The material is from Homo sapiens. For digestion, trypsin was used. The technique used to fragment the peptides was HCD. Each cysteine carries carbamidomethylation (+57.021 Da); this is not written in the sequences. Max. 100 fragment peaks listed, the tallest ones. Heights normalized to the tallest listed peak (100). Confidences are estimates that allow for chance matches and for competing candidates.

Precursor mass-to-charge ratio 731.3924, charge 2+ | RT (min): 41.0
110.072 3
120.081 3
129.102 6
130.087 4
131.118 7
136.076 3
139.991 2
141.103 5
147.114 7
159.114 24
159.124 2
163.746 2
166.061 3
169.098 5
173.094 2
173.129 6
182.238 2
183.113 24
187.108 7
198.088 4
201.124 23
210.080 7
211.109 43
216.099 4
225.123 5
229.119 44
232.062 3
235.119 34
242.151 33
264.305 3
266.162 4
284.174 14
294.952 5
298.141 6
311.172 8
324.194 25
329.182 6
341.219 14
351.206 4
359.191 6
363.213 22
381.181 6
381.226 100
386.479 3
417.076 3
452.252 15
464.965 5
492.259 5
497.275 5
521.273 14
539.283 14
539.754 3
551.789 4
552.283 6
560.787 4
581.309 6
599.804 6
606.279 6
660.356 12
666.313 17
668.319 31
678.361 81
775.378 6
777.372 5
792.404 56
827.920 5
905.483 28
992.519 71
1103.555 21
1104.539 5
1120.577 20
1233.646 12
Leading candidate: (ac)-SVLQSINPAEPHK
Reliability: high
Also possible: n/a
Chemical formula: C64H104N18O21; Error: +5.4 ppm; Matched intensity: 75%; Taxon: Homo sapiens; Order not fixed by the main ion series: S1-V2, A9-E10
Marked peaks:
ion	m/z
y_1	147.114
y_2	284.174
y_3	381.226
y_5	581.309
y_6	678.361
y_7	792.404
y_8	905.483
y_9	992.519
y_10	1120.577
y_10^2	560.787
b_2	229.119
y_1-H2O	129.102
y_1-NH3	130.087
y_2-H2O	266.162
y_3-H2O	363.213
y_4-H2O	492.259
y_6-H2O	660.356
y_7-NH3	775.378
y_10-NH3	1103.555
y_10-H2O^2	551.789
y_10-NH3^2	552.283
b_2-H2O	211.109
b_3-H2O	324.194
b_4-H2O	452.252
b_5-H2O	539.283
a_2	201.124
int(PA-CO)	141.103
int(PA)	169.098
int(QS-H2O)	198.088
int(QS)	216.099
int(PH)	235.119
int(LQ)	242.151
int(PAE)	298.141
int(LQS-H2O)	311.172
int(LQS)	329.182
int(VLQ)	341.219
imm(H)	110.072